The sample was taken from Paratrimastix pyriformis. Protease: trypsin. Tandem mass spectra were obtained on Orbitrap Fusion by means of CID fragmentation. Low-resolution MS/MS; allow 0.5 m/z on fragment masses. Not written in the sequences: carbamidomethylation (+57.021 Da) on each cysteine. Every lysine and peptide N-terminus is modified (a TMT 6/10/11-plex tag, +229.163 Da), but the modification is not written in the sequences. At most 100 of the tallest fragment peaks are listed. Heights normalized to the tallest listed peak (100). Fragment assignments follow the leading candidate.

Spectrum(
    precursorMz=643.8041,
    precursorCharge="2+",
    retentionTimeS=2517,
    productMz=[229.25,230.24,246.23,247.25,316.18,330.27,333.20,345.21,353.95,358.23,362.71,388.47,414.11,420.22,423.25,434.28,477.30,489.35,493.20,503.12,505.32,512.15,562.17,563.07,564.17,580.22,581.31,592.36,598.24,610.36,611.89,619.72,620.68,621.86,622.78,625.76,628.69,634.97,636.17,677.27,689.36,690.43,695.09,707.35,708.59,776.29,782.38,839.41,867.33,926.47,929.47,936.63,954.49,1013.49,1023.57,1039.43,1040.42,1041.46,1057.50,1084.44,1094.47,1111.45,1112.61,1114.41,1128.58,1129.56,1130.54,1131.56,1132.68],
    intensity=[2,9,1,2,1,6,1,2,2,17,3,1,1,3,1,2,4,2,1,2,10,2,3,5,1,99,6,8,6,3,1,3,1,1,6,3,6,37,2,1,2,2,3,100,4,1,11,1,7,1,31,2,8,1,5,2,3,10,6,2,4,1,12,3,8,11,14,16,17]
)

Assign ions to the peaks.
420.22 [y4] | 580.22 [y5] | 782.38 [y7] | 929.47 [y8] | 358.23 [b1] | 505.32 [b2] | 592.36 [b3] | 707.35 [b4] | 867.33 [b5] | 954.49 [b6] | 1041.46 [b7] | 1112.61 [b8] | 562.17 [y5-H2O] | 689.36 [b4-H2O] | 1023.57 [b7-H2O] | 1094.47 [b8-H2O] | 330.27 [a1] | 477.30 [a2] | 634.97 [prec-H2O++] | 581.31 [y5 isotope]

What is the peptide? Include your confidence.
QFSDCSSAR, 99%

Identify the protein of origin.
peptidylprolyl isomerase (PAPYR_2114, A0ABQ8USW5), residues 611 to 619.

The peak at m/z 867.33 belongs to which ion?
m/z 867.33 is assigned as b5, that is, the first 5 residues (QFSDC), charge 1+.

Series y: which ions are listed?
y4, y5, y7 and y8.